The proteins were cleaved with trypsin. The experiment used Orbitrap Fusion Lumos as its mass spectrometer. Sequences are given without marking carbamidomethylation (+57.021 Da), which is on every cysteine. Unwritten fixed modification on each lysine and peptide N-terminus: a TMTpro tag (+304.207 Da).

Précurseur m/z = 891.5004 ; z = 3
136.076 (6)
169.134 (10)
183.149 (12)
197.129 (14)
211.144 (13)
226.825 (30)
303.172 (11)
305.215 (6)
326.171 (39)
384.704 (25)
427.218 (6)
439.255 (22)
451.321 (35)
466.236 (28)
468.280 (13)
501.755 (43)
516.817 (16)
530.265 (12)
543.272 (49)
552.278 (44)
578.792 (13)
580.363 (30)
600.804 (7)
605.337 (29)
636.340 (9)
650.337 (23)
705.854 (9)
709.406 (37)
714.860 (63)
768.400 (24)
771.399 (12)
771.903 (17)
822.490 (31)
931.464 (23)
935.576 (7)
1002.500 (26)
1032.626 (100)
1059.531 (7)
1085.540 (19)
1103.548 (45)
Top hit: YHYYATPVELVPLLEEK, 99%
Mass error: +1.3 ppm
Bonds covered: 16 of 16
Measured neutral mass: 2671.479 Da
Order taken from the database: none
Annotation:
mz,ion
136.076,imm. Y
169.134,int. PV-CO
183.149,int. PL-CO
197.129,int. PV
211.144,int. PL
303.172,b2^2
305.215,tag ion
326.171,int. PVE
384.704,b3^2
427.218,int. TPVE
439.255,int. PVEL
451.321,y1
466.236,b4^2
468.280,b1
501.755,b5^2
516.817,y6^2
543.272,b6-H2O^2
552.278,b6^2
580.363,y2
600.804,b7^2
605.337,b2
650.337,b8^2
705.854,b9-H2O^2
709.406,y3
714.860,b9^2
768.400,b3
771.399,b10^2
771.903,b10^2+i
822.490,y4
931.464,b4
935.576,y5
1002.500,b5
1032.626,y6
1085.540,b6-H2O
1103.548,b6